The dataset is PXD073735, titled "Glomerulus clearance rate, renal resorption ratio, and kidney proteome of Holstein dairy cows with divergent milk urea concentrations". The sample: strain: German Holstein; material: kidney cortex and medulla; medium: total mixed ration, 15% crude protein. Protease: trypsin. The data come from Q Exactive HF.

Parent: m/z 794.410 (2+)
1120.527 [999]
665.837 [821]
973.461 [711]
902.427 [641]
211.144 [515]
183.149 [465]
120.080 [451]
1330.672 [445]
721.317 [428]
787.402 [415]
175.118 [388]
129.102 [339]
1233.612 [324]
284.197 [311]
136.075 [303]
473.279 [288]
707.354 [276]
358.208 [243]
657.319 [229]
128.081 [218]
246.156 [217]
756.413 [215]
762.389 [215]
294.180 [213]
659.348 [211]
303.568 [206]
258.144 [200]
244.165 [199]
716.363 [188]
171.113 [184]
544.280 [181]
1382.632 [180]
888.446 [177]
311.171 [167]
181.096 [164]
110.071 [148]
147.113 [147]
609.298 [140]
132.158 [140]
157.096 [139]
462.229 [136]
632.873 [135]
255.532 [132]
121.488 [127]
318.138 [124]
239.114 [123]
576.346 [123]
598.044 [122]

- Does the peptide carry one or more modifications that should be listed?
  No, nothing to report.

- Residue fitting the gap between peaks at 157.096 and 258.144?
  The distance between the peaks is 101.048, which fits the residue mass of threonine (T), 101.048.

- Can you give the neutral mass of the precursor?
  1586.805 Da = 2 × (m/z − 1.00728).

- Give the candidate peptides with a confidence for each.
    VGTPLFADQADNIAR	confident, 99%

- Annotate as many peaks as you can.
  1120.53 y10, 665.84 y12^2+, 973.46 y9, 902.43 y8, 211.14 internal PL, 183.15 internal PL-28, 120.08 Imm-F, 1330.67 y12, 787.40 y7, 175.12 y1, 129.10 a2, 1233.61 y11, 473.28 y4, 707.35 y13-18^2+, 358.21 internal PLF, 657.32 y12-17^2+, 246.16 y2, 659.35 y6, 258.14 b3, 716.36 y13^2+, 157.10 b2

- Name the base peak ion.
  It is y10 at m/z 1120.527: the last 10 residues (FADQADNIAR), charge 1+.

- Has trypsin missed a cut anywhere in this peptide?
  There are none.